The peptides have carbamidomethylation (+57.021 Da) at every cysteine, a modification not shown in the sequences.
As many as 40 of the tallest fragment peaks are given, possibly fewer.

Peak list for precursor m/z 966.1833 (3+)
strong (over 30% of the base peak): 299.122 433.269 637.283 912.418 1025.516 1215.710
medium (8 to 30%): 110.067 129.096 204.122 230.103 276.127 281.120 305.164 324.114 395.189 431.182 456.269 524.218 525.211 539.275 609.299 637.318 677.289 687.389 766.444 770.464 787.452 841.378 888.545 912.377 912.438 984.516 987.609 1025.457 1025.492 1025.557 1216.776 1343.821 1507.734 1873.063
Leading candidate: TGGNHGIGFAIPSNMVKDIVTQLIKTGK (90%)
Molecular formula: C128H214N36O38S
Monoisotopic mass: 2895.5640 Da
Precursor error: -12.4 ppm
Residues whose order the peaks leave open: T1-G6, G8-F9, P12-N14, M15-V16, D18-I19, T21-I24, K25-K28
Fragment matches:
433.269 y4
888.545 y8
987.609 y9
1215.710 y11
1343.821 y12
787.452 y14²⁺
524.218 b6
637.318 b7
841.378 b9
912.438 b10
1025.516 b11
770.464 y7-NH3
677.289 b8-NH3

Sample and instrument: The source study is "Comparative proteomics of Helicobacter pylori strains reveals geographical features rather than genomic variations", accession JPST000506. The sample: organism: Helicobacter pylori. Protease for the digest: trypsin.